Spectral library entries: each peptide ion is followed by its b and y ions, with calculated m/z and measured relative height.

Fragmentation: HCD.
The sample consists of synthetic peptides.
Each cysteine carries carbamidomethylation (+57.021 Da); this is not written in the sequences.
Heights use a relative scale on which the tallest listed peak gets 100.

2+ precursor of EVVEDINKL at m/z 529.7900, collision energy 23
132.102 15 [y1] / 229.118 66 [b2] / 260.197 13 [y2] / 328.187 9 [b3] / 366.200 4 [y6^2+] / 374.240 27 [y3] / 415.735 54 [y7^2+] / 457.229 6 [b4] / 464.243 10 [b8^2+] / 465.269 6 [y8^2+]
487.324 16 [y4] / 572.256 4 [b5] / 602.351 63 [y5] / 685.340 3 [b6] / 731.393 97 [y6] / 799.383 4 [b7] / 830.462 100 [y7] / 927.478 4 [b8] / 929.530 1 [y8]

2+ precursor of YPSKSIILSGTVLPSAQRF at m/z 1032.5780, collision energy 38
166.086 4 [y1] / 261.123 31 [b2] / 322.187 6 [y2] / 348.155 14 [b3] / 450.246 4 [y3] / 476.250 21 [b4] / 495.287 10 [b9^2+] / 521.283 8 [y4] / 563.282 17 [b5] / 676.366 13 [b6]
705.368 63 [y6] / 789.451 12 [b7] / 818.452 24 [y7] / 917.520 17 [y8] / 1018.568 12 [y9] / 1075.589 43 [y10] / 1162.621 100 [y11] / 1275.706 96 [y12] / 1388.790 75 [y13] / 1501.874 21 [y14]
1588.906 44 [y15] / 1804.033 7 [y17]

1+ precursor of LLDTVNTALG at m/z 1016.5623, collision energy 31
227.175 58 [b2] / 342.202 70 [b3] / 443.250 100 [b4] / 542.318 47 [b5] / 656.361 17 [b6] / 757.409 30 [b7] / 828.446 38 [b8]

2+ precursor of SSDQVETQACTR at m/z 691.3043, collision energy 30
175.071 8 [b2] / 175.119 3 [y1] / 276.167 5 [y2] / 290.098 8 [b3] / 418.157 28 [b4] / 436.197 12 [y3] / 507.234 24 [y4] / 517.225 13 [b5] / 546.759 2 [y9^2+] / 635.293 21 [y5]
646.268 2 [b6] / 736.341 48 [y6] / 865.383 100 [y7] / 964.452 45 [y8] / 1092.510 5 [y9] / 1207.537 3 [y10]

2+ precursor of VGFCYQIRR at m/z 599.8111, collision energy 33
157.097 16 [b2] / 175.119 100 [y1] / 304.166 12 [b3] / 331.220 6 [y2] / 368.217 7 [y5^2+] / 444.304 6 [y3] / 448.232 19 [y6^2+] / 464.196 8 [b4] / 521.766 34 [y7^2+] / 550.277 56 [y8^2+]
627.260 3 [b5] / 735.426 9 [y5] / 755.318 3 [b6] / 868.402 5 [b7] / 895.457 8 [y6] / 1024.503 34 [b8] / 1042.525 35 [y7] / 1099.547 5 [y8]

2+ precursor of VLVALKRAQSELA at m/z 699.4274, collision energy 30
203.139 16 [y2] / 213.160 100 [b2] / 312.228 43 [b3] / 383.265 27 [b4] / 419.214 3 [y4] / 490.324 10 [b9^2+] / 496.349 8 [b5] / 508.298 6 [y9^2+] / 533.840 5 [b10^2+] / 543.817 31 [y10^2+]
593.351 75 [y11^2+] / 598.362 51 [b11^2+] / 649.893 36 [y12^2+] / 654.904 61 [b12^2+] / 774.410 27 [y7] / 780.545 7 [b7] / 851.583 5 [b8] / 902.505 37 [y8] / 979.641 12 [b9] / 1015.589 29 [y9]
1066.673 5 [b10] / 1086.627 53 [y10] / 1185.695 37 [y11] / 1195.716 9 [b11]

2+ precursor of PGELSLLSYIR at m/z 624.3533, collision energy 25
155.081 21 [b2] / 175.119 11 [y1] / 284.124 68 [b3] / 288.203 6 [y2] / 397.208 62 [b4] / 451.266 14 [y3] / 484.240 20 [b5] / 538.298 56 [y4] / 547.316 1 [y9^2+] / 597.324 18 [b6]
651.382 66 [y5] / 710.408 18 [b7] / 764.466 42 [y6] / 797.440 5 [b8] / 851.499 100 [y7] / 960.504 2 [b9] / 964.583 37 [y8] / 1073.588 4 [b10] / 1093.625 17 [y9] / 1150.647 33 [y10]

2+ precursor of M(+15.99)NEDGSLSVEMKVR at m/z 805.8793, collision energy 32
175.119 52 [y1] / 262.086 60 [b2] / 274.187 12 [y2] / 391.128 28 [b3] / 402.282 24 [y3] / 506.155 12 [b4] / 533.323 28 [y4] / 553.305 8 [y10^2+] / 662.365 36 [y5] / 675.340 12 [y12^2+]
761.434 28 [y6] / 848.466 100 [y7] / 961.550 48 [y8] / 1048.582 28 [y9] / 1105.603 96 [y10] / 1220.630 80 [y11] / 1349.673 16 [y12]